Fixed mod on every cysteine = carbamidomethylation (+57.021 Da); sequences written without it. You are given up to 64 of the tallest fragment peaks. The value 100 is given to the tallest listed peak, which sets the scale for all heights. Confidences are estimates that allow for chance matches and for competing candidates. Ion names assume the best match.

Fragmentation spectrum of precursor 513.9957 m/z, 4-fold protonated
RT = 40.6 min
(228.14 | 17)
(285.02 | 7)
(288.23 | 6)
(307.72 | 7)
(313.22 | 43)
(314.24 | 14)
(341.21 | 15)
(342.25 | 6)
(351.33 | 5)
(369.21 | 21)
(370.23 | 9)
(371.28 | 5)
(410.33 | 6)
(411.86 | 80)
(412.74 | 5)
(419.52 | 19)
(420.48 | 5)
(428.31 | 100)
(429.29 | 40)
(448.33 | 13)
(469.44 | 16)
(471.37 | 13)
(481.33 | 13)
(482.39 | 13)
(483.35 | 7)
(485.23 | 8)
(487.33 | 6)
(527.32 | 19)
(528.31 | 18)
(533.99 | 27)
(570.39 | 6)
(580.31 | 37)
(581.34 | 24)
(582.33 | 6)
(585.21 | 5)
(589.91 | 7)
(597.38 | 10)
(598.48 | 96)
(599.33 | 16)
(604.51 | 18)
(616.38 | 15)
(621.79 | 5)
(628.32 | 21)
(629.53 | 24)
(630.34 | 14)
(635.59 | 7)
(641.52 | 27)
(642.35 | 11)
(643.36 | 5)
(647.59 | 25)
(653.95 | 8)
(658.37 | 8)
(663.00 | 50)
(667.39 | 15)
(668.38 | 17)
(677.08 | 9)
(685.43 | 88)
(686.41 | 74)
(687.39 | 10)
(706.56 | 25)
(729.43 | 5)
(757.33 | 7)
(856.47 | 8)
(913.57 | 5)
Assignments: 411.86 (y6 2+); 469.44 (y7 2+ +D); 533.99 (y8 2+ +E); 598.48 (y9 2+ +E); 663.00 (y10 2+ +E); 706.56 (y11 2+ +S); 471.37 (y11 3+); 604.51 (y15 3+); 647.59 (y16 3+ +E); 428.31 (b4); 729.43 (b7 +DVS); 616.38 (b11 2+); 658.37 (y5-NH3); 410.33 (b4-H2O); 485.23 (b9-H2O 2+); 429.29 (b4 13C)
Best match: IEKGDVSEEEDFRLACR
Confidence: 99%
Mods: only the fixed ones; Elemental formula: C85H137N25O32S; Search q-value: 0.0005; Measured neutral mass: 2051.954 Da; Residues the ladder does not order: K3-G4, D5-V6, F12-R17

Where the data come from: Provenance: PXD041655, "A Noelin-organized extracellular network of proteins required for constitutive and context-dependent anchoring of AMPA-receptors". Species listed for the study: Mus musculus and Rattus norvegicus. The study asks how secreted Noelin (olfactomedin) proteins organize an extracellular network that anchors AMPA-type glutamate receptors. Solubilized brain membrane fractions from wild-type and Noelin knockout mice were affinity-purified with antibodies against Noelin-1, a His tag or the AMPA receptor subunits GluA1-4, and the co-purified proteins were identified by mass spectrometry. Sample details: method: Orbitrap Elite, nanoLC-MS/MS, CID top-10, positive; genotype: wild type; treatment: affinity purification with anti-GluA1-4 antibody mix. The digestion used trypsin. Peptide fragmentation: CID. The fragment scans are low resolution (about ±0.5 m/z).